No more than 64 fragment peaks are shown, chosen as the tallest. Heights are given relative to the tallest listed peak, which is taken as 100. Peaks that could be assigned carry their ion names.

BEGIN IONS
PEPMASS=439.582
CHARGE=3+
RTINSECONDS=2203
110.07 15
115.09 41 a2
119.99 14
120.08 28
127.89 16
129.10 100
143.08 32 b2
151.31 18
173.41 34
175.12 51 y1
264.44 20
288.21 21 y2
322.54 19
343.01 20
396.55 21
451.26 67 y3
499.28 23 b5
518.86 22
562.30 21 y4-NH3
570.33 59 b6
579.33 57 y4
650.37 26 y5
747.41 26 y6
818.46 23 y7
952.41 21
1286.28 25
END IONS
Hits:
#1 AADKLAPAQYIR (almost certain)
Modified residues: none; Elemental formula: C59H97N17O17; Bond coverage: 8 of 11; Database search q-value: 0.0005; Protein: SNW domain-containing protein 1 (SNW1, Q13573); Taxon: Homo sapiens; Precursor neutral mass: 1315.724 Da; Stretches of unproven order: D3-L5

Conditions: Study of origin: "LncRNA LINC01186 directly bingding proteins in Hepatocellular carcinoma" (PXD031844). Biological source: Homo sapiens. Conditions of this sample: strain: HepG2; material: cell lysate; extract: RNA pulldown, in-gel tryptic digest. Digestion was done with trypsin. Instrument and fragmentation method: Orbitrap Fusion, HCD.